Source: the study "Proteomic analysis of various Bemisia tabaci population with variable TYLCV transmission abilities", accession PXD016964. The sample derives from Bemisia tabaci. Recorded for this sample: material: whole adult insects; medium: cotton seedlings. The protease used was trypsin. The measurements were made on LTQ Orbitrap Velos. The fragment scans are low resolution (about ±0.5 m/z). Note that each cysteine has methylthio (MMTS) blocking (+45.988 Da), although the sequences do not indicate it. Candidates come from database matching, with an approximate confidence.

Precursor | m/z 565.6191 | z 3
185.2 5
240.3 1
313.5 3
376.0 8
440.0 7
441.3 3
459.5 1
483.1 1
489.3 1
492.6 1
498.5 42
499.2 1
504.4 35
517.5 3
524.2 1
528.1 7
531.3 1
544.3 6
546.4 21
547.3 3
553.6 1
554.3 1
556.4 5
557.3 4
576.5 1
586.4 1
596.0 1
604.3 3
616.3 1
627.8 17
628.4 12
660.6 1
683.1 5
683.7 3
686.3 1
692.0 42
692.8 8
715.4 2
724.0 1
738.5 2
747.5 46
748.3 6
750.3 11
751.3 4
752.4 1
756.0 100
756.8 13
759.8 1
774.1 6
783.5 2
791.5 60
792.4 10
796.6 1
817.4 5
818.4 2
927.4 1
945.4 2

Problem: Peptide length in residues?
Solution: It has 15 residues.

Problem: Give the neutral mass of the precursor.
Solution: M = (m/z − 1.00728) × 3 = 1693.835 Da.

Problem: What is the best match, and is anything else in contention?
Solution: IAQQYGGVKPEEM(+15.99)TK, firm

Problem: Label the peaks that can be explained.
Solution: 185.2 (b2), 440.0 (y7(2+)), 441.3 (b4), 504.4 (y13(3+)), 528.1 (y14(3+)), 546.4 (y10(2+)), 604.3 (b5), 627.8 (y11(2+)), 692.0 (y12(2+)), 750.3 (y6), 751.3 (y6 M+1), 756.0 (y13(2+)), 791.5 (y14(2+)), 817.4 (b8), 818.4 (b8 M+1)

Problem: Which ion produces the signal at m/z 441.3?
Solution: The identity of the m/z 441.3 peak is b4: the first 4 residues (IAQQ), charge 1+.

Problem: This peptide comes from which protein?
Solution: ATP synthase-coupling factor 6, mitochondrial (BEMITA_LOCUS10584, A0A9P0AHL8), residues 73 to 87.

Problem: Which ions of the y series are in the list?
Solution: y6, y7, y10, y11, y12, y13 and y14.